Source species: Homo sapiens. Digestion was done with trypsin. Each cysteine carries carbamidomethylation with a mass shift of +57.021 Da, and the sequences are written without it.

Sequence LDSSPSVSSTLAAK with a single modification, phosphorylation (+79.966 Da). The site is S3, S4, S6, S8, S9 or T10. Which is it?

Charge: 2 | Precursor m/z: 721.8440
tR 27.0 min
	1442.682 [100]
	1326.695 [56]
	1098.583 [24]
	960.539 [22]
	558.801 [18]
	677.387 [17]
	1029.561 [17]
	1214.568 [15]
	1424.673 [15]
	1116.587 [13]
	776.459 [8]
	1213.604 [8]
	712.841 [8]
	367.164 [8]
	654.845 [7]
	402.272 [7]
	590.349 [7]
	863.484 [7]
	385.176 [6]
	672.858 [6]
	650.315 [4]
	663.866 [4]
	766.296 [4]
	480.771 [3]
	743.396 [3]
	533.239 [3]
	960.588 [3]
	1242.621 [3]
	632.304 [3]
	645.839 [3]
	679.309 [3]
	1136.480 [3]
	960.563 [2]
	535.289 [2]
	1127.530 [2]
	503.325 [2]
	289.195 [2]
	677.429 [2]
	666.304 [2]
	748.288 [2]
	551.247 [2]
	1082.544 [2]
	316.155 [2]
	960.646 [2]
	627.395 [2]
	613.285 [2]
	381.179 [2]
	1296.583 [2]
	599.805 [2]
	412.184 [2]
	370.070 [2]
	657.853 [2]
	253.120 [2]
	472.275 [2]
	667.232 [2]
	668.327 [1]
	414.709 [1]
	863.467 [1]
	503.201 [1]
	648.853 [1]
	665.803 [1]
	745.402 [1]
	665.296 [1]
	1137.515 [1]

site: S4 | peptide: LDSS[Phospho]PSVSSTLAAK. Supporting ion data: b3+ at 316.155 and y11+ at 1127.530. Fit: S4, not S3. There is a fit between y10++ at 480.771, y9+ at 863.484 and y10+ at 960.539 and S4, and none between y10++ at 480.771, y9+ at 863.484 and y10+ at 960.539 and S6. Placement on S4 fits y7+ at 677.387, y8+ at 776.459 and y10+ at 960.539; placement on S8 does not.

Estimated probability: 99%
What each peak is:
316.155: b3+
385.176: b4-H3PO4+
402.272: y4+
480.771: y10++
503.325: y5+
558.801: y12-H3PO4++
590.349: y6+
665.296: y13++
665.803: y13++ 13C
666.304: y13++ 13C2
667.232: b6+
668.327: b7-H3PO4+
672.858: precursor-H3PO4++
677.387: y7+
712.841: precursor-H2O++
748.288: b7-H2O+
766.296: b7+
776.459: y8+
863.484: y9+
960.539: y10+
1029.561: y11-H3PO4+
1116.587: y12-H3PO4+
1127.530: y11+
1136.480: b11-H2O+
1214.568: y12+
1296.583: b13+
1442.682: precursor+